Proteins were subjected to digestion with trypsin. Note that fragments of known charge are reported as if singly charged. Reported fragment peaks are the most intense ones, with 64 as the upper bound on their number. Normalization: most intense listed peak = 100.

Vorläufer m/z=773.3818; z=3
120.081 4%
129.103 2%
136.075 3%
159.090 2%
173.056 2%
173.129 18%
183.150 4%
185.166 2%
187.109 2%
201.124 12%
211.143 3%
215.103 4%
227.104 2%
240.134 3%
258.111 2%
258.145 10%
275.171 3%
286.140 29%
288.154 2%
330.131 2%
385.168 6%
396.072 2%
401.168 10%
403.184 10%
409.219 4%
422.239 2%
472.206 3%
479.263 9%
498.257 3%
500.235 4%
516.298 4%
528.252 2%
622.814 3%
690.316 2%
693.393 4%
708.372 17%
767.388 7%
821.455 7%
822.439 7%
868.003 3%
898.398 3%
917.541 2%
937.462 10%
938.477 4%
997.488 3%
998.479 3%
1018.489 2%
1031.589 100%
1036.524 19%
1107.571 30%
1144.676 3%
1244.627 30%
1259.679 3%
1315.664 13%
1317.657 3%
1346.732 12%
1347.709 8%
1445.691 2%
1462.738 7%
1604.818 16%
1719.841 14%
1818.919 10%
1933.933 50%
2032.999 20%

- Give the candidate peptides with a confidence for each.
  GDIVDVDAAFAHAVDETLGFQK - very strong

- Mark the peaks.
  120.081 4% imm. F
129.103 2% y1-H2O
136.075 3% none
159.090 2% none
173.056 2% b2
173.129 18% none
183.150 4% none
185.166 2% none
187.109 2% internal VD-CO
201.124 12% none
211.143 3% none
215.103 4% internal VD
227.104 2% none
240.134 3% y4 2+
258.111 2% internal DAA
258.145 10% a3
275.171 3% y2
286.140 29% b3
288.154 2% none
330.131 2% internal DVD
385.168 6% none
396.072 2% none
401.168 10% internal DVDA
403.184 10% none
409.219 4% none
422.239 2% y3
472.206 3% none
479.263 9% y4
498.257 3% none
500.235 4% b5
516.298 4% none
528.252 2% none
622.814 3% y11 2+
690.316 2% none
693.393 4% y6
708.372 17% none
767.388 7% y14 2+
821.455 7% none
822.439 7% y7
868.003 3% none
898.398 3% none
917.541 2% none
937.462 10% y8
938.477 4% none
997.488 3% none
998.479 3% none
1018.489 2% none
1031.589 100% none
1036.524 19% y9
1107.571 30% y10
1144.676 3% none
1244.627 30% y11
1259.679 3% none
1315.664 13% y12
1317.657 3% none
1346.732 12% none
1347.709 8% none
1445.691 2% y13-NH3
1462.738 7% y13
1604.818 16% y15
1719.841 14% y16
1818.919 10% y17
1933.933 50% y18
2032.999 20% y19

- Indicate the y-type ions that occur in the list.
  y2, y3, y4, y6, y7, y8, y9, y10, y11, y12, y13, y14, y15, y16, y17, y18 and y19.

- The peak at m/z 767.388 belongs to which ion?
  That's y14 2+ at m/z 767.388, in other words the last 14 residues (AFAHAVDETLGFQK), charge 2+.